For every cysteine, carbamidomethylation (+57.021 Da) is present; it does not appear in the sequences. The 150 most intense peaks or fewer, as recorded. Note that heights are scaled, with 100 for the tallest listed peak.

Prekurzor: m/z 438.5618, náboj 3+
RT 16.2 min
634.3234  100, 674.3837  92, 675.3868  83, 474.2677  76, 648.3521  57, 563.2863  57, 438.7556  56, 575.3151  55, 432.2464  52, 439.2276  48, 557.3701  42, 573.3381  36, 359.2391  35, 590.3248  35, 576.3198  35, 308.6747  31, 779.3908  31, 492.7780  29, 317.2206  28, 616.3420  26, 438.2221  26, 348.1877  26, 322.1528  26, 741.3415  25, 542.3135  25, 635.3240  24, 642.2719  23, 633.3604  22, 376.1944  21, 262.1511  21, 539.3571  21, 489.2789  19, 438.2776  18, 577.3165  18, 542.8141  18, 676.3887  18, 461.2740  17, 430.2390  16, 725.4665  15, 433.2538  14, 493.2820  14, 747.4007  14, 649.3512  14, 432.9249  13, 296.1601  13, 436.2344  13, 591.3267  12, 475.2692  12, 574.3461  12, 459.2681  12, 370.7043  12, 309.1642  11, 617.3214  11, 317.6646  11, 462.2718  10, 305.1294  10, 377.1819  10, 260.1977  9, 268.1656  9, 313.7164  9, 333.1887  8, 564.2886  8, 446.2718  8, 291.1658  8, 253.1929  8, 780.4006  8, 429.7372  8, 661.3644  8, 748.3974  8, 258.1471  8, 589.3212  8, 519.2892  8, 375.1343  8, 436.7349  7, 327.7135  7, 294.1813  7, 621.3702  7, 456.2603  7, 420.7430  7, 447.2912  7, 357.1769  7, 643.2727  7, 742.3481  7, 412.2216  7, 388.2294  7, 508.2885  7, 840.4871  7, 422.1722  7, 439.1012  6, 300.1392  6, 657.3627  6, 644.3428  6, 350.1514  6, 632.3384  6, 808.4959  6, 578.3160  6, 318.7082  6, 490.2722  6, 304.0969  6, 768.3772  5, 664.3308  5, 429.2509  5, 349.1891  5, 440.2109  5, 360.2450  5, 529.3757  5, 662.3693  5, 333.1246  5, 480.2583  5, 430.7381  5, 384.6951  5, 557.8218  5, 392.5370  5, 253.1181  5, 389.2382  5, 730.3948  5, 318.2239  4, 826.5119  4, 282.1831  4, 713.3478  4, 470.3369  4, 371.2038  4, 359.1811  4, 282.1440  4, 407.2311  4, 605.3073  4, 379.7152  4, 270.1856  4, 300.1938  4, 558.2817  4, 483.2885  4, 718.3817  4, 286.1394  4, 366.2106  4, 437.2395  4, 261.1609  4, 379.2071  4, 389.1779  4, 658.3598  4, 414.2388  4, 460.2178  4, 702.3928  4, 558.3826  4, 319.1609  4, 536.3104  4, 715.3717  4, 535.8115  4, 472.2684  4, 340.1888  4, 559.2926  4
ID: DDDKPAVVDLAR
Probability: 0.99
Runners-up: none
PTMs: none; Molecular formula: C55H92N16O21; Mass error: +1.0 ppm; Cleavages seen: 6 of 11; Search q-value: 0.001; Source protein: Carbamoyl phosphate synthase large chain (carB, Q1D6Y8); Observed mass: 1312.664 Da
Peaks accounted for:
ion	m/z
y3+	359.2391
y3+ isotope	360.2450
y8++	420.7430
y4-H2O+	456.2603
y4+	474.2677
y4+ isotope	475.2692
y10++	542.3135
y10++ isotope	542.8141
y5+	573.3381
y5+ isotope	574.3461
b6+	642.2719
b6+ isotope	643.2727
a7+	713.3478
b7+	741.3415
b7+ isotope	742.3481
y8+	840.4871
Probable co-eluting peptide: ELAMDGIK (2+), giving y2+ 260.1977, y3+ 317.2206, y4+ 432.2464, y5+ 563.2863, y6+ 634.3234

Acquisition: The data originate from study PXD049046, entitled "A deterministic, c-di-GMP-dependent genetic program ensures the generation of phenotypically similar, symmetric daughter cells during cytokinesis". The sample material stems from Myxococcus xanthus. Conditions of this sample: material: cells; treatment: biotin 100 µM and cephalexin 35 µg/ml; time: 4 h; medium: 1% CTT liquid medium; extract: streptavidin enrichment of biotinylated proteins, on-bead tryptic digest. Proteins were cut into peptides with trypsin. MS/MS on Orbitrap Exploris 480, fragmentation by HCD.